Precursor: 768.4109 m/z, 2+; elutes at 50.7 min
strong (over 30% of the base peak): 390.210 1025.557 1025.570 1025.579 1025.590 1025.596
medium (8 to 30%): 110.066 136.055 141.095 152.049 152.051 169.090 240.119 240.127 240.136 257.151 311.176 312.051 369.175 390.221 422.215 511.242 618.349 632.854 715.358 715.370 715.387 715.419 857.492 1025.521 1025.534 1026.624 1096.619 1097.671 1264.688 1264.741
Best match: EAAPAAPAAAPLDAGSR
Confidence: 0.90
Other possibilities: none found
Modifications: none | Monoisotopic mass: 1534.7740 Da | Explained intensity: 13% | Cleavages seen: 4 of 16 | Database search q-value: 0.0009 | From protein: Uncharacterized protein (CHLRE_16g696000v5, A0A2K3CS95) | Location: 624-640
Assignments: 369.18 b4, 390.21 y4, 511.24 b6, 715.37 y7, 1025.53 y11

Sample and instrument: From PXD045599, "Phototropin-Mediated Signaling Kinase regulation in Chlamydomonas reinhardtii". The specimen is from Chlamydomonas reinhardtii. For digestion, trypsin was used. For these measurements the instrument was TripleTOF 5600.